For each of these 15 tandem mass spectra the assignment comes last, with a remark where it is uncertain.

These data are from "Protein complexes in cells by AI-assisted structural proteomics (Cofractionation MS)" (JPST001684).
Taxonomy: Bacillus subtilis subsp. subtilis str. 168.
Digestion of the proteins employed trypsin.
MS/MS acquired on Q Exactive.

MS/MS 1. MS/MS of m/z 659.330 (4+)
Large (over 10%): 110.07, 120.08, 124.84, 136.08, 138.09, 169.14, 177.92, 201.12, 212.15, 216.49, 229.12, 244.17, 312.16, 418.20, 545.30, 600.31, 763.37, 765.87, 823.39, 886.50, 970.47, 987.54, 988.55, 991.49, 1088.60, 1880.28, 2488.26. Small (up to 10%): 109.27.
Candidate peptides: {"RLNTDYIDLFYIHFPDEHTPK": "probable"}
Elemental formula: C123H176N30O35
Matched intensity: 63%
Source protein: Aldo-keto reductase IolS (iolS, P46336)
Protein positions: 113-133
Neutral mass: 2633.291 Da
Interpreted peaks:
110.07: imm. H
120.08: imm. F
136.08: imm. Y
201.12: ID-CO internal
229.12: ID internal
244.17: y2
600.31: b5
763.37: b6
765.87: y12²⁺
823.39: y7
970.47: y8
991.49: b8

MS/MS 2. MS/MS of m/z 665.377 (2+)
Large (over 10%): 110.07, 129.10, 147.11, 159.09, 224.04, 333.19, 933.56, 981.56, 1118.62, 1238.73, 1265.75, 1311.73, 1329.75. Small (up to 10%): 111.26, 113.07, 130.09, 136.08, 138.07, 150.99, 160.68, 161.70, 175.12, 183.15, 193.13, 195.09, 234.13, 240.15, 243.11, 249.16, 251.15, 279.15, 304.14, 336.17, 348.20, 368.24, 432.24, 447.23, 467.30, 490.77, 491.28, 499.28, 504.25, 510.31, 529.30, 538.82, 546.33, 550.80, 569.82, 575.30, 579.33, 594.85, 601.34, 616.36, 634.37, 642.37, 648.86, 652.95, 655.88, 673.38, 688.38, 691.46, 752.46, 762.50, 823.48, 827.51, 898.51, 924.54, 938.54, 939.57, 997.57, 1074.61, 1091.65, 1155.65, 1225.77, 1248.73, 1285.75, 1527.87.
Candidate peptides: {"M[Oxidation]RKPIIAGNWK": "probable"}
Elemental formula: C60H100N18O14S
Matched intensity: 35%
Source protein: Triosephosphate isomerase (tpiA, P27876)
Protein positions: 1-11
Neutral mass: 1328.739 Da
Interpreted peaks:
129.10: y1-H2O
130.09: y1-NH3
147.11: y1
159.09: imm. W
240.15: b2-CH4SO
304.14: b2
333.19: y2
368.24: b3-CH4SO
432.24: b3
447.23: y3
490.77: b9-NH3²⁺
499.28: b9²⁺
504.25: y4
529.30: b4
575.30: y5
642.37: b5
688.38: y6
691.46: b6-CH4SO
898.51: y8
933.56: b9-CH4SO
997.57: b9
1329.75: precursor

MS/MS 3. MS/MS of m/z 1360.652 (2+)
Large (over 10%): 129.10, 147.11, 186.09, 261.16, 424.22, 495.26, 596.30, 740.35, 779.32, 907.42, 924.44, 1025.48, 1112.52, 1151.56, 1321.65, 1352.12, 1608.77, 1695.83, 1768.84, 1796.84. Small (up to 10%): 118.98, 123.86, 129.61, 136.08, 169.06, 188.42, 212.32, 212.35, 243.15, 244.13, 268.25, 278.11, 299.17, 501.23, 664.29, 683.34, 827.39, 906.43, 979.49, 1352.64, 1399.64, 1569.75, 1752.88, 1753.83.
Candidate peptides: {"GQLFETFRGDGLC[+71.0371]LSTPSGSTAYNK": "probable"}
Source protein: NAD kinase 1 (ppnKA, O31612)
Protein positions: 141-165
Neutral mass: 2719.289 Da
Interpreted peaks:
129.10: y1-H2O
136.08: imm. Y
147.11: y1
169.06: b2-NH3
186.09: b2
243.15: y2-H2O
244.13: y2-NH3
261.16: y2
278.11: YN internal
299.17: b3
424.22: y3
495.26: y4
501.23: PSGSTA internal
596.30: y5
683.34: y6
740.35: y7
827.39: y8
906.43: y9-H2O
907.42: y9-NH3
924.44: y9
979.49: b8
1025.48: y10
1112.52: y11
1151.56: b10
1321.65: b12
1352.12: precursor-NH3²⁺
1399.64: y13
1569.75: y15
1608.77: b14
1695.83: b15
1796.84: b16

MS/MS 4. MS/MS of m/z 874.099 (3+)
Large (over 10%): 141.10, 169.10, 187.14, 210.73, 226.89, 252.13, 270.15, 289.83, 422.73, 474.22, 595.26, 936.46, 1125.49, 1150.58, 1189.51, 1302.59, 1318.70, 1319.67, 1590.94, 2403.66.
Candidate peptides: {"EERM[Oxidation]ENGIVDLPATLAEALEEFK": "possible"}
Neutral mass: 2619.275 Da
Interpreted peaks:
141.10: PA-CO internal
169.10: PA internal
252.13: PAT-H2O internal
270.15: PAT internal
595.26: b10²⁺
936.46: y8
1150.58: y10
1189.51: b10
1302.59: b11
1318.70: y12

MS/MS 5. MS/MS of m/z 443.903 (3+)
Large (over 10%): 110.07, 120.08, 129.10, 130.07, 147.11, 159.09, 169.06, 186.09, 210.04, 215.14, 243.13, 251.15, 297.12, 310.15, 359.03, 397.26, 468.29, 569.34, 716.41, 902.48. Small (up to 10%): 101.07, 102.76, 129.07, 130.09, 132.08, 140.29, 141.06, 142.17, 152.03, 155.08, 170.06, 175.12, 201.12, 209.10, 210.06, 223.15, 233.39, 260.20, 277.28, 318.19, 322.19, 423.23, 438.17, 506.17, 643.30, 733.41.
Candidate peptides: {"LEGQWFTAHIK": "confident"}
Elemental formula: C63H92N16O16
Matched intensity: 69%
Source protein: PTS system beta-glucoside-specific EIIBCA component (bglP, P40739)
Protein positions: 540-550
Neutral mass: 1328.687 Da
Interpreted peaks:
101.07: imm. Q
110.07: imm. H
120.08: imm. F
129.10: y1-H2O
130.09: y1-NH3
147.11: y1
159.09: imm. W
186.09: GQ internal
209.10: AH internal
215.14: a2
243.13: b2
251.15: HI internal
260.20: y2
310.15: TAH internal
322.19: AHI internal
397.26: y3
423.23: TAHI internal
468.29: y4
569.34: y5
716.41: y6
902.48: y7

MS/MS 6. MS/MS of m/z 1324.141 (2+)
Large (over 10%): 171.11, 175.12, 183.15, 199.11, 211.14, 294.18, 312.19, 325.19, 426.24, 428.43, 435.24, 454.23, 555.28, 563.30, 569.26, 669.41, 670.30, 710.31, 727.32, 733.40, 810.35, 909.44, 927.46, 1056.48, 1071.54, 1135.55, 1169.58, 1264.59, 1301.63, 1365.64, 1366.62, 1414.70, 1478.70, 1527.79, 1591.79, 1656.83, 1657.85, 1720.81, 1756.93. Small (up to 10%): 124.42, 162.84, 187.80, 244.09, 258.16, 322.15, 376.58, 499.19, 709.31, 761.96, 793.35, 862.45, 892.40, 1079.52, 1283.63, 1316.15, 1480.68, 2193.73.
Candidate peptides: {"TPINEDGTVEIITEGSEEGLQIM[Oxidation]R": "confident"}
Elemental formula: C110H183N29O44S
Matched intensity: 66%
Source protein: Threonine--tRNA ligase 1 (thrS, P18255)
Protein positions: 52-75
Neutral mass: 2646.267 Da
Interpreted peaks:
171.11: a2
175.12: y1
183.15: PI-CO internal
199.11: b2
211.14: PI internal
244.09: NE internal
258.16: y2-CH4SO
294.18: b3-H2O
312.19: b3
322.15: y2
325.19: PIN internal
426.24: b4
435.24: y3
454.23: PINE internal
555.28: b5
563.30: y4
569.26: PINED internal
669.41: y6-CH4SO
670.30: b6
709.31: b7-H2O
710.31: b7-NH3
727.32: b7
733.40: y6
810.35: b8-H2O
862.45: y7
909.44: b9-H2O
927.46: b9
1056.48: b10
1135.55: y10
1169.58: b11
1264.59: y11
1301.63: y12-CH4SO
1365.64: y12
1478.70: y13
1591.79: y14

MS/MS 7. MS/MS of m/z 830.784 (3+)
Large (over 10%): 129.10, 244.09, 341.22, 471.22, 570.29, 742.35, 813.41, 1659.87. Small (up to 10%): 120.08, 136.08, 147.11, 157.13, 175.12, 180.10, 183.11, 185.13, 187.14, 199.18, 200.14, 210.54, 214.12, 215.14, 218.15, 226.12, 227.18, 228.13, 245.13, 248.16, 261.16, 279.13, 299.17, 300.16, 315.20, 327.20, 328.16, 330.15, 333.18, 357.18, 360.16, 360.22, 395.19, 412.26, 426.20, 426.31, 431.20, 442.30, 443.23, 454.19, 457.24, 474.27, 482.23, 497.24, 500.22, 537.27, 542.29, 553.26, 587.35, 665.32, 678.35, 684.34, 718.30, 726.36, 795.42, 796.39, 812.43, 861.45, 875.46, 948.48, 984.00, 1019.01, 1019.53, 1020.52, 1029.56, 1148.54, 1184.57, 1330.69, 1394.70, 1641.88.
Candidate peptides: {"ILNIASEAGVKPLPTMIPYSM[Oxidation]TK": "confident"}
Elemental formula: C112H188N26O33S2
Matched intensity: 20%
Source protein: Uncharacterized oxidoreductase YvrD (yvrD, O34782)
Protein positions: 136-158
Neutral mass: 2489.330 Da
Interpreted peaks:
129.10: y1-H2O
136.08: imm. Y
147.11: y1
199.18: a2
227.18: b2
248.16: y2
341.22: b3
395.19: y3
482.23: y4
678.35: y6-CH4SO
742.35: y6
795.42: b8-NH3
875.46: y16²⁺
1019.01: y19²⁺
1184.57: y10
1394.70: y12

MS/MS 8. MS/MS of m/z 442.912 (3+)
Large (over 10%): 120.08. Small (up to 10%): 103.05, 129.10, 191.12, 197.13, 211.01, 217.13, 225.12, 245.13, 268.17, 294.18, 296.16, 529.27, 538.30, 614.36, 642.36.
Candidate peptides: {"LRDSGLFPFFK": "probable"}
Elemental formula: C65H95N15O15
Matched intensity: 82%
Source protein: Putative HAD-hydrolase YfnB (yfnB, O06480)
Protein positions: 133-143
Neutral mass: 1325.714 Da
Interpreted peaks:
120.08: imm. F
129.10: y1-H2O
217.13: FP-CO internal
245.13: FP internal
294.18: y2
529.27: b5
538.30: y4
614.36: a6
642.36: b6

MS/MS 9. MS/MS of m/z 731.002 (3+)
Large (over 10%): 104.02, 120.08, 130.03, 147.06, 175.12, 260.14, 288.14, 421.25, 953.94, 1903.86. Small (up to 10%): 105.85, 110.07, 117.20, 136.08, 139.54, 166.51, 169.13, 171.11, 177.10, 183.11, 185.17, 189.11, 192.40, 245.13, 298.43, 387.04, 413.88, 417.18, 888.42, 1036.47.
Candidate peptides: {"C[+71.0371]LEESMNVIMDRYDVFR": "probable"}
Source protein: Surfactin synthase subunit 3 (srfAC, Q08787)
Protein positions: 51-67
Neutral mass: 2189.984 Da
Interpreted peaks:
120.08: imm. F
136.08: imm. Y
147.06: a1
175.12: y1
245.13: IM internal
260.14: a2
288.14: b2
417.18: b3
421.25: y3
1903.86: y15

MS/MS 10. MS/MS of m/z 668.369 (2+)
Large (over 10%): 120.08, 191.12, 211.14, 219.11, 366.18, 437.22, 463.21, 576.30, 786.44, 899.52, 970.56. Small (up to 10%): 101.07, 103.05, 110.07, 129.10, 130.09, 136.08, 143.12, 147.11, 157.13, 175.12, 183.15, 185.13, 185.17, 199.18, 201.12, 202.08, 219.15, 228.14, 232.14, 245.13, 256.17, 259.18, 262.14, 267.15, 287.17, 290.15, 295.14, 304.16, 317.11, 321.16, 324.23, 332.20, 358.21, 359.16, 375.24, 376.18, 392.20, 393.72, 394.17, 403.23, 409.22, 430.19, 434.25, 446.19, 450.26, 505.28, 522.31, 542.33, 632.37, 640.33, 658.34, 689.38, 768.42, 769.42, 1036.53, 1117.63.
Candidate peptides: {"AFFALPLLSNDK": "confident"}
Elemental formula: C64H98N14O17
Matched intensity: 85%
Source protein: DNA polymerase I (polA, O34996)
Protein positions: 19-30
Neutral mass: 1334.723 Da
Interpreted peaks:
120.08: imm. F
129.10: y1-H2O
130.09: y1-NH3
147.11: y1
157.13: AL-CO internal
183.15: LP-CO internal
185.13: AL internal
191.12: a2
201.12: LS internal
202.08: SN internal
211.14: LP internal
219.11: b2
262.14: y2
267.15: FF-CO internal
295.14: FF internal
317.11: SND internal
324.23: LPL internal
332.20: FAL internal
359.16: y3-NH3
366.18: b3
376.18: y3
393.72: y7²⁺
430.19: LSND internal
437.22: b4
446.19: y4-NH3
450.26: y8²⁺
463.21: y4
576.30: y5
640.33: PLLSND internal
689.38: y6
768.42: y7-H2O
786.44: y7
899.52: y8
970.56: y9
1117.63: y10

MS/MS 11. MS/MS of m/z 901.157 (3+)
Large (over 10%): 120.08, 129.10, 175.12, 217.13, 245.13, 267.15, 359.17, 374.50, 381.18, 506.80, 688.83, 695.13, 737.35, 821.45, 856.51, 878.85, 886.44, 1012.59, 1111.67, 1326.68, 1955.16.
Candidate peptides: {"LYRVPAGVVGVISPFNFPFFLSM[Oxidation]K": "possible"}
Neutral mass: 2700.449 Da
Interpreted peaks:
120.08: imm. F
129.10: y1-H2O
217.13: b3²⁺
245.13: PF internal
359.17: PFN internal
381.18: y3
506.80: b10²⁺
856.51: b8
1012.59: b10
1111.67: b11

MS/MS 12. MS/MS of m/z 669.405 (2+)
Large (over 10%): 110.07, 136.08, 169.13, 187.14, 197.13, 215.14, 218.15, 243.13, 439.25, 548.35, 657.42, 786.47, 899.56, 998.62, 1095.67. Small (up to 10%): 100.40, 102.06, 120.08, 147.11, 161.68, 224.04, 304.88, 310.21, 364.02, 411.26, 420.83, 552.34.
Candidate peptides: {"IEPVIEIVNIAK": "confident"}
Elemental formula: C62H108N14O18
Matched intensity: 85%
Source protein: Peptidase T (pepT, P55179)
Protein positions: 328-339
Neutral mass: 1336.795 Da
Interpreted peaks:
102.06: imm. E
147.11: y1
169.13: PV-CO internal
197.13: PV internal
215.14: a2
218.15: y2
243.13: b2
310.21: PVI internal
411.26: a4
439.25: b4
548.35: y10²⁺
552.34: b5
657.42: y6
786.47: y7
899.56: y8
998.62: y9
1095.67: y10

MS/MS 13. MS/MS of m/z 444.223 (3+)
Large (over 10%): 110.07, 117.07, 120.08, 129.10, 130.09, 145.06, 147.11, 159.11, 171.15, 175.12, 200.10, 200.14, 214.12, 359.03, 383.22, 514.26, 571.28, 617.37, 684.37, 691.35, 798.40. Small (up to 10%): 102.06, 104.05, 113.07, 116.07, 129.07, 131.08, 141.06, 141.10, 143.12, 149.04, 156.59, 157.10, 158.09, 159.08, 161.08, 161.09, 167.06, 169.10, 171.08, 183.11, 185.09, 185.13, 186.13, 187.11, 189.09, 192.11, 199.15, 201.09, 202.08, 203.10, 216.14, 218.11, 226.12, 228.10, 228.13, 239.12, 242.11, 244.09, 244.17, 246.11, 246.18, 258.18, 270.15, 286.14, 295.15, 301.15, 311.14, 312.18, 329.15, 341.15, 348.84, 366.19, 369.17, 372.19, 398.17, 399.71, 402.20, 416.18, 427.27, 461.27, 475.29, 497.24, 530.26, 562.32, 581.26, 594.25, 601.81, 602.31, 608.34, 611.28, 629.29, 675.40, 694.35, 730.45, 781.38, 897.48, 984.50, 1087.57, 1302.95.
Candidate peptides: {"SGTTSVNIGMAHR": "confident"}
Elemental formula: C53H91N19O19S
Matched intensity: 62%
Source protein: 2-oxoglutarate dehydrogenase E1 component (odhA, P23129)
Protein positions: 237-249
Neutral mass: 1329.647 Da
Interpreted peaks:
104.05: imm. M
110.07: imm. H
117.07: a2
131.08: GT-CO internal
141.06: GT-H2O internal
145.06: b2
156.59: y2²⁺
158.09: y1-NH3
159.08: GT internal
159.11: SV-CO internal
161.09: TS-CO internal
169.10: SV-H2O internal
171.08: TS-H2O internal
175.12: y1
185.09: TT-H2O internal
186.13: VN-CO internal
187.11: SV internal
189.09: TS internal
192.11: y3²⁺
200.14: NI-CO internal
203.10: TT internal
214.12: VN internal
218.11: a3
228.10: b3-H2O
228.13: NI internal
246.11: b3
286.14: y5²⁺
295.15: y2-NH3
301.15: SVN internal
312.18: y2
329.15: b4-H2O
366.19: y3-NH3
383.22: y3
399.71: y7²⁺
402.20: TSVN internal
416.18: b5-H2O
514.26: y4
571.28: y5
629.29: b7-H2O
684.37: y6
781.38: y7-NH3
798.40: y7
897.48: y8
984.50: y9

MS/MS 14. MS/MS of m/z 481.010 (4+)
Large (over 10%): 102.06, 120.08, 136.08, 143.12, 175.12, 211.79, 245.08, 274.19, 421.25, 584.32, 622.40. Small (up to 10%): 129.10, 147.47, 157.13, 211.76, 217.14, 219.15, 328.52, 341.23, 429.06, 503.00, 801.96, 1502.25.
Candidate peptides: {"ALRPIAKDEVDEYFVR": "probable"}
Elemental formula: C87H137N23O26
Matched intensity: 78%
Source protein: Glucose-6-phosphate 1-dehydrogenase (zwf, P54547)
Protein positions: 272-287
Neutral mass: 1920.011 Da
Interpreted peaks:
102.06: imm. E
120.08: imm. F
136.08: imm. Y
157.13: a2
175.12: y1
245.08: DE internal
274.19: y2
341.23: b3
421.25: y3
584.32: y4
622.40: b6

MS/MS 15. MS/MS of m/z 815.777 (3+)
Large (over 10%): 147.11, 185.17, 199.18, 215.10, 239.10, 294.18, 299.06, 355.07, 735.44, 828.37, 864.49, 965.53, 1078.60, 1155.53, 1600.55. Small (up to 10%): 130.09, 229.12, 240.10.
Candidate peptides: {"ILDDNQELVDIVITETQVLFK": "probable"}
Elemental formula: C110H181N25O37
Matched intensity: 47%
Source protein: Beta sliding clamp (dnaN, P05649)
Protein positions: 214-234
Neutral mass: 2444.309 Da
Interpreted peaks:
130.09: y1-NH3
147.11: y1
199.18: a2
215.10: VD internal
294.18: y2
735.44: y6
828.37: b7
864.49: y7
965.53: y8
1078.60: y9